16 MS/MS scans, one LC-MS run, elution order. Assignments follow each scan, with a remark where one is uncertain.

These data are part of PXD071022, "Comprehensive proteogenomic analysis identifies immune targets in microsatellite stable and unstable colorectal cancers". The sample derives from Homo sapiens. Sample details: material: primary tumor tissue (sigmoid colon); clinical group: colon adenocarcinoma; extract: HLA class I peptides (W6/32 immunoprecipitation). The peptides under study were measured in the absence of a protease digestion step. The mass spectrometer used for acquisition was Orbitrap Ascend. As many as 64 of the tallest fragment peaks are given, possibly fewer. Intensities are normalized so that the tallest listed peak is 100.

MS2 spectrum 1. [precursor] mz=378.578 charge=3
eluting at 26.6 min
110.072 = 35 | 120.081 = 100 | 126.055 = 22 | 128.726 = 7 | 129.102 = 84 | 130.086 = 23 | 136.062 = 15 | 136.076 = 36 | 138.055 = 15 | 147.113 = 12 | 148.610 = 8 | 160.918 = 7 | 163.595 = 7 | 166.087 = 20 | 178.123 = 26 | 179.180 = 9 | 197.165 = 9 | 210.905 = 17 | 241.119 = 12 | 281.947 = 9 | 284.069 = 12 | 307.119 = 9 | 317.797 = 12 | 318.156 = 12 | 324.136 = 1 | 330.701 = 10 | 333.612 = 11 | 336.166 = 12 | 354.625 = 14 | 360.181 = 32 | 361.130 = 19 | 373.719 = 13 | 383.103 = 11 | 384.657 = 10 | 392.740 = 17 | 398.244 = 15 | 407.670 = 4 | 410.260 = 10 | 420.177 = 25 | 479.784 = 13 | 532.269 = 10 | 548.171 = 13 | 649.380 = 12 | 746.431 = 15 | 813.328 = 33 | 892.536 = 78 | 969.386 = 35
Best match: unassigned
Observed mass: 1132.712 Da

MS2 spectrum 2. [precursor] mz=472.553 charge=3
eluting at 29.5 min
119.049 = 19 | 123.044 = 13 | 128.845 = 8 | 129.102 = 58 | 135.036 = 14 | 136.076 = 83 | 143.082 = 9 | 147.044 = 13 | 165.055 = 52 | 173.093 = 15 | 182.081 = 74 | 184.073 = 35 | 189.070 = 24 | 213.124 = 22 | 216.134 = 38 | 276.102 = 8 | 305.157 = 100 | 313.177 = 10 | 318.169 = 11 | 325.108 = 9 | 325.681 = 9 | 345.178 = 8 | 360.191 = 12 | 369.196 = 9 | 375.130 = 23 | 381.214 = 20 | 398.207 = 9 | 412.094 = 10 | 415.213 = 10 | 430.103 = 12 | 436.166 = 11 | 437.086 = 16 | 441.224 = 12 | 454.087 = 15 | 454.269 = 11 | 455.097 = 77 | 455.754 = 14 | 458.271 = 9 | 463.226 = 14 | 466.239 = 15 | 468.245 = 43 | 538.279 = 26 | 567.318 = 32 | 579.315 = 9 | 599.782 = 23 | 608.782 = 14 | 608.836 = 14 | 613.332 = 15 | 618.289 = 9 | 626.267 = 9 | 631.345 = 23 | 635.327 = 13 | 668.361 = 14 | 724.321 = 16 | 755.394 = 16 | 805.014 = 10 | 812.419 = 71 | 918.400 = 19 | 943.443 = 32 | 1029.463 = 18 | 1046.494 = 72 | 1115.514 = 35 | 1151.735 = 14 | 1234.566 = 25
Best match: not identified
Observed mass: 1414.637 Da

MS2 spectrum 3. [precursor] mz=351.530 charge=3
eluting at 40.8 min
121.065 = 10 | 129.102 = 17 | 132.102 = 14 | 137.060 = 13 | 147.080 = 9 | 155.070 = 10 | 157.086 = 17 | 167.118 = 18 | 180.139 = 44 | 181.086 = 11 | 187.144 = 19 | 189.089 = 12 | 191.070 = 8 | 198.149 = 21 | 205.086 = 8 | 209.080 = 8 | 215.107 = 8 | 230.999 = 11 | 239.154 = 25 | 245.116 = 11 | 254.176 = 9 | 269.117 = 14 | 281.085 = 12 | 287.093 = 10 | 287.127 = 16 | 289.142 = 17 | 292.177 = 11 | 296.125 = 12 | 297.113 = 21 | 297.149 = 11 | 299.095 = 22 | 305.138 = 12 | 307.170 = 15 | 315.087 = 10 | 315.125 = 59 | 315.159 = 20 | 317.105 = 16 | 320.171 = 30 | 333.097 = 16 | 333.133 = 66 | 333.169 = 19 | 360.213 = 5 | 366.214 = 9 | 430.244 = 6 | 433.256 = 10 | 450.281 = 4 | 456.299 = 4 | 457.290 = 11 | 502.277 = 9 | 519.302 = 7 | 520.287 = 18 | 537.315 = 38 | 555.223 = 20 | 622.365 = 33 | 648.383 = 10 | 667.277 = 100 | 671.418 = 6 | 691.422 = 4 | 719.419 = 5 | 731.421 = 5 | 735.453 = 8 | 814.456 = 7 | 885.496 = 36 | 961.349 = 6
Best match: no reliable match
Observed mass: 1051.568 Da

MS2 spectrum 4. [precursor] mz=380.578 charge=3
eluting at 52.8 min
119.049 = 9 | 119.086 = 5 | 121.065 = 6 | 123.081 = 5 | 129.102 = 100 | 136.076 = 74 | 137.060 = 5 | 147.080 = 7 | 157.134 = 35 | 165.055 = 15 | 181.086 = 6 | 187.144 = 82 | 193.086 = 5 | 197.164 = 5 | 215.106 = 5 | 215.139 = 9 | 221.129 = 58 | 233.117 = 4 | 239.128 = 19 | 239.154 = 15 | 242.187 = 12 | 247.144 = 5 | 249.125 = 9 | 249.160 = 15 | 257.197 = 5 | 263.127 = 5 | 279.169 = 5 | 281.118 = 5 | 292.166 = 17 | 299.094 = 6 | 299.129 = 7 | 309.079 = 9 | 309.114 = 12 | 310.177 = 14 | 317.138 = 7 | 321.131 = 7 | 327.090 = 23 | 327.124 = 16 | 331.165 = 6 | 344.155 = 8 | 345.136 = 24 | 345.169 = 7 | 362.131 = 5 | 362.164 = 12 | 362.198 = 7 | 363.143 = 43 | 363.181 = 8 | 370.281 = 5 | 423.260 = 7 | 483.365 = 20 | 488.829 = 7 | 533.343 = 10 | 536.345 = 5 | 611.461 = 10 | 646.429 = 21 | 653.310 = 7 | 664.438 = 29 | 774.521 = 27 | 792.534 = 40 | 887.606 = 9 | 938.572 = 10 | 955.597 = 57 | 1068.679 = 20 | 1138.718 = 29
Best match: ALYKKILKY
Confidence: probable, 90%
Other possibilities: none found
Calculated monoisotopic mass: 1138.7114 Da | Observed mass: 1138.712 Da
Labelled peaks: 310.18: y2 | 423.26: y3 | 536.35: y4 | 664.44: y5 | 792.53: y6 | 955.60: y7 | 1068.68: y8 | 292.17: y2-18 | 147.08: y2-17^2 | 938.57: y7-17 | 157.13: a2 | 370.28: int(KKI) | 483.37: int(KKIL) | 533.34: int(LYKK) | 136.08: Y immonium

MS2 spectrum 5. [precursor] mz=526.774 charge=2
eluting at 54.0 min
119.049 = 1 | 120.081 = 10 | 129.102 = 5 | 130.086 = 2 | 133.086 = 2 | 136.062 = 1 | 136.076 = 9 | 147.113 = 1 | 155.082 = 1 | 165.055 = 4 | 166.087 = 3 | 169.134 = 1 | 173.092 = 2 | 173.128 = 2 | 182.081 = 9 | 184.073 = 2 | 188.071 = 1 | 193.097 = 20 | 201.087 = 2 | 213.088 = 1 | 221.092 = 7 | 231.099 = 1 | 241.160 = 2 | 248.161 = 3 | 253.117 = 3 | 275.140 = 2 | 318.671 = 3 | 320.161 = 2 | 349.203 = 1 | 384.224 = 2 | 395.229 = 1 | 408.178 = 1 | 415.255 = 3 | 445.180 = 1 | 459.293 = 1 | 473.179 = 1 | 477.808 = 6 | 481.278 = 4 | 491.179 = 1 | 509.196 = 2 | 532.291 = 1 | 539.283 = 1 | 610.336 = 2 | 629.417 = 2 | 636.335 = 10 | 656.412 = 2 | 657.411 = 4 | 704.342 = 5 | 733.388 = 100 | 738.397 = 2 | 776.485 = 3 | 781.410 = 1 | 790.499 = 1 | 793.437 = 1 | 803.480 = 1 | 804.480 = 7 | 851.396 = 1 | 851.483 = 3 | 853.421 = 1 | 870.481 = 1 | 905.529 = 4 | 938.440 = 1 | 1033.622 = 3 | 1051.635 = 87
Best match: GYVPPTGKSF
Confidence: probable, 95%
Other possibilities: none found
Calculated monoisotopic mass: 1051.5338 Da | Observed mass: 1051.533 Da
Labelled peaks: 166.09: y1 | 253.12: y2 | 539.28: y5 | 636.34: y6 | 318.67: y6^2 | 733.39: y7 | 221.09: b2 | 320.16: b3 | 193.10: a2 | 384.22: int(PTGK) | 395.23: int(VPPT) | 481.28: int(PPTGK) | 120.08: F immonium | 136.08: Y immonium

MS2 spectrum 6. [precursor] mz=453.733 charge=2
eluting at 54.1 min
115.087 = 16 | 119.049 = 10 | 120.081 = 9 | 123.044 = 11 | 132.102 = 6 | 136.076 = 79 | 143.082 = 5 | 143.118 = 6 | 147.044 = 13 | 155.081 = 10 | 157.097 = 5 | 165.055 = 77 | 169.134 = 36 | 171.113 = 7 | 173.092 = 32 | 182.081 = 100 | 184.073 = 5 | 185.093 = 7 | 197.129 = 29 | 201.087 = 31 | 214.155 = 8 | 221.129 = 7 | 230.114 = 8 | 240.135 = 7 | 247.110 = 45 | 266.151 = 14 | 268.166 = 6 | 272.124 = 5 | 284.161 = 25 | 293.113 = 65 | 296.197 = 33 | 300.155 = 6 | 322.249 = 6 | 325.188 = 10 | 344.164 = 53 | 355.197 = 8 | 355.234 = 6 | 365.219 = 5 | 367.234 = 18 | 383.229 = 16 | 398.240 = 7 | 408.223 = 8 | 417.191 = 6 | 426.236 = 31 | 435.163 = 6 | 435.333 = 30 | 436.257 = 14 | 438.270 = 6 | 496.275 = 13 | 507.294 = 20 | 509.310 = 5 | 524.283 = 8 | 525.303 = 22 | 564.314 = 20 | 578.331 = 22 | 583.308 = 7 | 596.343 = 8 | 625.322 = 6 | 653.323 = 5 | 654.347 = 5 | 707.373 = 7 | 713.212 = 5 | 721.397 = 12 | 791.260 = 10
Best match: AASPVVAEY
Confidence: probable, 95%
Other possibilities: none found
Calculated monoisotopic mass: 905.4494 Da | Observed mass: 905.451 Da
Labelled peaks: 182.08: y1 | 143.08: b2 | 230.11: b3 | 426.24: b5 | 525.30: b6 | 596.34: b7 | 293.11: y2-18 | 408.22: b5-18 | 507.29: b6-18 | 578.33: b7-18 | 707.37: b8-18 | 115.09: a2 | 398.24: a5 | 266.15: int(SPV-18) | 284.16: int(SPV) | 296.20: int(PVV) | 300.16: int(VAE) | 355.20: int(ASPV) | 367.23: int(PVVA) | 383.23: int(SPVV) | 496.28: int(PVVAE) | 136.08: Y immonium

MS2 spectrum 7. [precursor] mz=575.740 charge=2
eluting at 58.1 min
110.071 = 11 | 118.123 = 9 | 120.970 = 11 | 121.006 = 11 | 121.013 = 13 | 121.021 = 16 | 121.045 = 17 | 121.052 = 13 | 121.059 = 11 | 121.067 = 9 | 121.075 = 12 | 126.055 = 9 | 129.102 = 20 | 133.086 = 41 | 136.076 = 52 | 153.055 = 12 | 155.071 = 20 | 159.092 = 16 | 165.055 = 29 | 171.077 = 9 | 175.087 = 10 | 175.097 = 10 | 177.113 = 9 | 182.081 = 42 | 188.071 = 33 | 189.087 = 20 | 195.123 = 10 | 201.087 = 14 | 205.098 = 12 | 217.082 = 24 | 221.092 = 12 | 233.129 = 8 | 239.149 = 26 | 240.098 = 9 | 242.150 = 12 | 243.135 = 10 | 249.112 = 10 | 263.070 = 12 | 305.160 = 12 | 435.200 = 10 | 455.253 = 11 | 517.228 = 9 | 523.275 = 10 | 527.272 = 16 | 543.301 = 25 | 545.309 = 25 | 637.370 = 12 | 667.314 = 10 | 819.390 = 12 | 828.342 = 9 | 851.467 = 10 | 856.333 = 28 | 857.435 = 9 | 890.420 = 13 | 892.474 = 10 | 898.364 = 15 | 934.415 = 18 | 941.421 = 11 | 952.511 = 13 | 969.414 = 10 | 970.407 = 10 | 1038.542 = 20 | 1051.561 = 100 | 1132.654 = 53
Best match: no reliable match
Observed mass: 1149.465 Da

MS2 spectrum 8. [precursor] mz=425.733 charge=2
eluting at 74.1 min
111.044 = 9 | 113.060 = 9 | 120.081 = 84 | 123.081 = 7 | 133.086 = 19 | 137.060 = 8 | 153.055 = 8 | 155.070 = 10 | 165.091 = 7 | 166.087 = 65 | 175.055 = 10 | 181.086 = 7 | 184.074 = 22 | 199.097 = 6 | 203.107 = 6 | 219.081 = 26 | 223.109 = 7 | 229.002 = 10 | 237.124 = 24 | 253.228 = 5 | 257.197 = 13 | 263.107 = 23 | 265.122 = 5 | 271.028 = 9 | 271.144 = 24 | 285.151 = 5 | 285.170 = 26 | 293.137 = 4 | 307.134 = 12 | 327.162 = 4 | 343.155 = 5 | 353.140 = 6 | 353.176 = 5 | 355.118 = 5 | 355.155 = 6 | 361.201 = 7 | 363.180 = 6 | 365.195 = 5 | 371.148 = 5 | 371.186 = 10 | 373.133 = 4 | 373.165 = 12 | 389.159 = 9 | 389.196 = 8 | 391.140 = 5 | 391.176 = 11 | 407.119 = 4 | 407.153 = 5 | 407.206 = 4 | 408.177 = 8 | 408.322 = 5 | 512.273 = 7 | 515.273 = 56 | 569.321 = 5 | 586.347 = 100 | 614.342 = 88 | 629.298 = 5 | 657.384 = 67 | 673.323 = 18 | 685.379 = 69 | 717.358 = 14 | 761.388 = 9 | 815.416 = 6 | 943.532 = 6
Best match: RFGPGVAF
Confidence: likely, 70%
Other possibilities: something else - unlikely, 30%
Observed mass: 849.451 Da
Labelled peaks: 166.09: y1 | 237.12: y2 | 361.20: b3 | 515.27: b5 | 614.34: b6 | 685.38: b7 | 586.35: a6 | 657.38: a7 | 120.08: F immonium

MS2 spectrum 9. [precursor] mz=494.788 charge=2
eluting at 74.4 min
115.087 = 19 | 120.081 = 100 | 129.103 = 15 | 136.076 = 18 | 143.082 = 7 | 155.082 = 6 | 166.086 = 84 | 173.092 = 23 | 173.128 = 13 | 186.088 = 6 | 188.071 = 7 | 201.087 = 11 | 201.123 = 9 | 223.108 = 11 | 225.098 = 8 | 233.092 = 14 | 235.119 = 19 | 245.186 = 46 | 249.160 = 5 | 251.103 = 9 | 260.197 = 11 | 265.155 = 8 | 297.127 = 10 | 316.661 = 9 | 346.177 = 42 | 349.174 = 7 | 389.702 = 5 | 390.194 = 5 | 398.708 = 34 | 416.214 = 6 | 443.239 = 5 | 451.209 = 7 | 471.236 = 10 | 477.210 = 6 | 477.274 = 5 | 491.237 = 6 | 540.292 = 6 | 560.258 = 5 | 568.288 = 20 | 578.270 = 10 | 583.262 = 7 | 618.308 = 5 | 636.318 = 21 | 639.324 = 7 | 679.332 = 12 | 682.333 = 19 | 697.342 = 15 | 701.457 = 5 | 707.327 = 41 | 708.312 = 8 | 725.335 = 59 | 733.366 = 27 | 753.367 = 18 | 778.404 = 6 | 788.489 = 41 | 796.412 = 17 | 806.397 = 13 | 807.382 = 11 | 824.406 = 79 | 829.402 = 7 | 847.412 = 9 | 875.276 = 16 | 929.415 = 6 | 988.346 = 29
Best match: AESTNILKL
Confidence: possible, 45%
Other possibilities: AESKITNLI - unlikely, 10%; something else - possible, 45%
More than one sequence is compatible with the scan.
Observed mass: 987.561 Da
Labelled peaks, assuming the first: 260.20: y2 | 701.46: y6 | 788.49: y7 | 201.09: b2 | 173.09: a2
Probable co-eluting peptide: AANPHSFVF/2 at m/z 495.25, with 143.08: b2 | 166.09: y1 | 265.16: y2 | 491.24: b5 | 578.27: b6 | 636.32: y5 | 725.34: b7 | 733.37: y6 | 824.41: b8 | 847.41: y7

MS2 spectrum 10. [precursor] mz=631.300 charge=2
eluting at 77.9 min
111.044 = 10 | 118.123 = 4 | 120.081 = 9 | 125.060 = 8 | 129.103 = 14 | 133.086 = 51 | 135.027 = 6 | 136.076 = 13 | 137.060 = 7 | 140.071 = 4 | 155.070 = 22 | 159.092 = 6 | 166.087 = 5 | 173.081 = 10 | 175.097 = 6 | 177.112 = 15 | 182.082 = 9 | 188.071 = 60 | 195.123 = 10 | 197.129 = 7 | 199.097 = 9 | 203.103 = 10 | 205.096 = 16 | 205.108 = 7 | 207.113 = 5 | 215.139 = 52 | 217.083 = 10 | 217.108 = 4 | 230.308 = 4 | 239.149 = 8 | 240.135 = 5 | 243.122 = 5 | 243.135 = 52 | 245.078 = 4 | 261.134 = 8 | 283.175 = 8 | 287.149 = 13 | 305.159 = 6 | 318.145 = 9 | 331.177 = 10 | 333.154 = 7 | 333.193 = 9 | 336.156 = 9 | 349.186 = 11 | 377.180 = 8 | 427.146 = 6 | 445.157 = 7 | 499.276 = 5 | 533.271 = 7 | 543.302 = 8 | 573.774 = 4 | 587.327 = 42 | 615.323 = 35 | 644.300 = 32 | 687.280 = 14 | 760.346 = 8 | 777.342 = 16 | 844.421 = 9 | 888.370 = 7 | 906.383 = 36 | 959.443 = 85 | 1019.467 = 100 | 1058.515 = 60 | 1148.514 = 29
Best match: IEIEDEAEKW
Confidence: confident, 99%
Other possibilities: none found
Calculated monoisotopic mass: 1260.5874 Da | Observed mass: 1260.585 Da
Labelled peaks: 205.10: y1 | 333.19: y2 | 533.27: y4 | 777.34: y6 | 906.38: y7 | 1019.47: y8 | 1148.51: y9 | 243.14: b2 | 644.30: y5-18 | 888.37: y7-18 | 215.14: a2 | 445.16: int(EDEA) | 159.09: W immonium

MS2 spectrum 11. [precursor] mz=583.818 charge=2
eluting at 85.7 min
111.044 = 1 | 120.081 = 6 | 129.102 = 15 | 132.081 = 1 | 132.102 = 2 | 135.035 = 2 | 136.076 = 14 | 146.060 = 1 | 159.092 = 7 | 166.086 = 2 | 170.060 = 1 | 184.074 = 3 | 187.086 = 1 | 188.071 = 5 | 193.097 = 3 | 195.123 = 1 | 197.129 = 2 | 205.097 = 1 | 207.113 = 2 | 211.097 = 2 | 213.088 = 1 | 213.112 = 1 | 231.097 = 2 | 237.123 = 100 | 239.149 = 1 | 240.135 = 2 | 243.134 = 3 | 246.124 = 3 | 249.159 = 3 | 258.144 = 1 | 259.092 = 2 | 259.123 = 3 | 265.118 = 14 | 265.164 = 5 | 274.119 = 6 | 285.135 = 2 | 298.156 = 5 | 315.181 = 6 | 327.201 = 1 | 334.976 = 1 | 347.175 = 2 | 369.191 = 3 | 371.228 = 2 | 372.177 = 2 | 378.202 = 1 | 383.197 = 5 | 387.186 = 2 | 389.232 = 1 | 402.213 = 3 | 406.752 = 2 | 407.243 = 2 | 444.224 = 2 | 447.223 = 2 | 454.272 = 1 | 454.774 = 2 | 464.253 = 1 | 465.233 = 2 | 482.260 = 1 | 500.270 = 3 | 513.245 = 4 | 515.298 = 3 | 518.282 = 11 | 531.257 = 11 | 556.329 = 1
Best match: no reliable match
Observed mass: 1165.621 Da

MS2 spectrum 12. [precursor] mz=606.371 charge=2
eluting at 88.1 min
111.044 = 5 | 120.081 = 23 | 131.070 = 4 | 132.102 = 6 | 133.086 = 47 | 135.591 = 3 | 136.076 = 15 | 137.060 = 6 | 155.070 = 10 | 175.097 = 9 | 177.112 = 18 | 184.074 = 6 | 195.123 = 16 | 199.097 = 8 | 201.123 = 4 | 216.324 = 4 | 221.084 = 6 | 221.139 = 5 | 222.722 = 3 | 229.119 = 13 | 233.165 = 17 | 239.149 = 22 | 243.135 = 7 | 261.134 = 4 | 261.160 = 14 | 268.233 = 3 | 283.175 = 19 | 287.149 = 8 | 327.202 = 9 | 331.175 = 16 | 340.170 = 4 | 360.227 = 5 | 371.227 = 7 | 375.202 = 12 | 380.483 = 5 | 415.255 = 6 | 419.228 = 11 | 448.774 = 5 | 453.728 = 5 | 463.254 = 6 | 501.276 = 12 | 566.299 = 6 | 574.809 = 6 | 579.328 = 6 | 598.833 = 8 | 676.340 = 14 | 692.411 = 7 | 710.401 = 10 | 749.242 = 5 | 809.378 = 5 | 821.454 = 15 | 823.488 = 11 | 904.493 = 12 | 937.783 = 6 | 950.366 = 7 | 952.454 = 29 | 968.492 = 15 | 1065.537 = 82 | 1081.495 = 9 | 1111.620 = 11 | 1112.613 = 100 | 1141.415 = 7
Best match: unknown
Observed mass: 1210.727 Da
Part of the spectrum fits: FPM[Oxidation]EIRQYL/2 at m/z 606.81, with 132.10: y1 | 579.33: y4 | 692.41: y5 | 821.45: y6 | 968.49: y7 | 1065.54: y8

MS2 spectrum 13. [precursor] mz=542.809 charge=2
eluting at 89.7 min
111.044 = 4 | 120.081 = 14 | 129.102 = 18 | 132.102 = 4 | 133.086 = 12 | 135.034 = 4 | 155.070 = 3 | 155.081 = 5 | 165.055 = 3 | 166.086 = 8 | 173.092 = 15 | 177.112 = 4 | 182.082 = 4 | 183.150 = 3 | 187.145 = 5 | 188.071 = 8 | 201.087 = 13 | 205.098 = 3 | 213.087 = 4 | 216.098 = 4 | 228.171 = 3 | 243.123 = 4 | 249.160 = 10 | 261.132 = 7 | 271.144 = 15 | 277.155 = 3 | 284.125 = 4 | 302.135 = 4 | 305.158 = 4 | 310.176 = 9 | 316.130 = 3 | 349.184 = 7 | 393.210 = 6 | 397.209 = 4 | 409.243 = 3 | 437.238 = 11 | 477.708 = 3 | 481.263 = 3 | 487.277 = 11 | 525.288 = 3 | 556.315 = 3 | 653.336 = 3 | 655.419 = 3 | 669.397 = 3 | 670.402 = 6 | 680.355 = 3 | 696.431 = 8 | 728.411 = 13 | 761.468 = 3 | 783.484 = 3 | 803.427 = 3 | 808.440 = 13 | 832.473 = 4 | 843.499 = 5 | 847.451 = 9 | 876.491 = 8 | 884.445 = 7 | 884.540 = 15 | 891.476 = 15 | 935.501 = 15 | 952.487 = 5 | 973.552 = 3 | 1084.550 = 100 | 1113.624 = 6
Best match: not identified
Observed mass: 1083.603 Da

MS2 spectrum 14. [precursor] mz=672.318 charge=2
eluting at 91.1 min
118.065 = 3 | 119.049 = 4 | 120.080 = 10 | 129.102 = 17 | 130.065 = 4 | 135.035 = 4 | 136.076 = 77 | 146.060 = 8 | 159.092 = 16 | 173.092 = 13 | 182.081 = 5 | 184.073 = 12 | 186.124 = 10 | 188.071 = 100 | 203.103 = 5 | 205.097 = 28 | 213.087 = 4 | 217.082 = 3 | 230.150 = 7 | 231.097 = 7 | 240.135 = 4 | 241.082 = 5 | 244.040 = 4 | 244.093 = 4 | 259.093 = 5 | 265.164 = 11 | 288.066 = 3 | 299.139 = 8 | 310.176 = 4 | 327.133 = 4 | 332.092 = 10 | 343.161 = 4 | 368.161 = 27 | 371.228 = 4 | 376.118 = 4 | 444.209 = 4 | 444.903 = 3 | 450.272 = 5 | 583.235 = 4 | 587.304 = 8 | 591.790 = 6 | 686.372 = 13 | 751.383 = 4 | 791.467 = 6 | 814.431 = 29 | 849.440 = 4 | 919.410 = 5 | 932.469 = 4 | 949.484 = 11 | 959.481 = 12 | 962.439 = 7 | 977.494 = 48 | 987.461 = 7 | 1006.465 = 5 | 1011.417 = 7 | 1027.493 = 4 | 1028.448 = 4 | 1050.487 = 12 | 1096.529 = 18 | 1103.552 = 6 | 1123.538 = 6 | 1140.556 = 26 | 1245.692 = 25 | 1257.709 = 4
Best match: unknown
Observed mass: 1342.621 Da
Part of the spectrum fits: KELTDVQYYW/2 at m/z 672.83, with 205.10: y1 | 368.16: y2 | 371.23: b3 | 587.30: b5 | 686.37: b6 | 814.43: b7 | 977.49: b8 | 1140.56: b9

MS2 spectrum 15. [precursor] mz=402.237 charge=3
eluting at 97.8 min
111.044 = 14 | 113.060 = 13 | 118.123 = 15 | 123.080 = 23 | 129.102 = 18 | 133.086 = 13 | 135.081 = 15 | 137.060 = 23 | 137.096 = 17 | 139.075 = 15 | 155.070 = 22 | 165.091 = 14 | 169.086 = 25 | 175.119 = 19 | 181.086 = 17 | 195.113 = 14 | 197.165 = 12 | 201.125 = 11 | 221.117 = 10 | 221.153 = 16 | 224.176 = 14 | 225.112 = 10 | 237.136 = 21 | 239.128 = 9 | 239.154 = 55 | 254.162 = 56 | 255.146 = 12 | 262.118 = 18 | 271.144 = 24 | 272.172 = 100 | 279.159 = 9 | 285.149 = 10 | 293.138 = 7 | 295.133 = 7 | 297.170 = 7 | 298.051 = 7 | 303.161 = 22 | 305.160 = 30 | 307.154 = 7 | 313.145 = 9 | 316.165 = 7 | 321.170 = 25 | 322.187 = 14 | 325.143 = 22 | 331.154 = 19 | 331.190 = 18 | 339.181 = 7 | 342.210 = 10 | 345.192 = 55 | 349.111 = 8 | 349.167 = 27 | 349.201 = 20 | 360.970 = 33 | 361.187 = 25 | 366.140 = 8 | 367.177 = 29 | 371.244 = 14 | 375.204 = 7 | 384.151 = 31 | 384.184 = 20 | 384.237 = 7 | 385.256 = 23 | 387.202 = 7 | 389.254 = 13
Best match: unassigned
Observed mass: 1203.689 Da

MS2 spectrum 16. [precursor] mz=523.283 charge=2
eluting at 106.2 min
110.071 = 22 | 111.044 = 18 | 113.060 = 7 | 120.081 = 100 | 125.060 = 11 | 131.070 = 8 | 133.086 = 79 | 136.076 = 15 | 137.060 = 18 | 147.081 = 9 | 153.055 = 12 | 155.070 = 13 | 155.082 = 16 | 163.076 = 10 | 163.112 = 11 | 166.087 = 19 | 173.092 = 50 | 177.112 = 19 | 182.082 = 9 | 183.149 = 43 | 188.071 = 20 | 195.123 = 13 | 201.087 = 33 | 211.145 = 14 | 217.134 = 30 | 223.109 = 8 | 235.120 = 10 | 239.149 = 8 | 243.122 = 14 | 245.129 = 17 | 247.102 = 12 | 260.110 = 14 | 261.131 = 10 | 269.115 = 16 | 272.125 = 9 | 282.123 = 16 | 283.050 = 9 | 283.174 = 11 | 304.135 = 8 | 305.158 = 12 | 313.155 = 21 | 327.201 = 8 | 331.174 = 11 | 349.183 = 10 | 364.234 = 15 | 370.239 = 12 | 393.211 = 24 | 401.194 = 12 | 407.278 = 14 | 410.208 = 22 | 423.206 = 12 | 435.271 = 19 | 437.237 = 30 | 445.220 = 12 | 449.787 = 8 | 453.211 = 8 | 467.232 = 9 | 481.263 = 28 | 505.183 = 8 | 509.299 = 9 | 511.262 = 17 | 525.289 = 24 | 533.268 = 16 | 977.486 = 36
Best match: unidentified
Observed mass: 1044.551 Da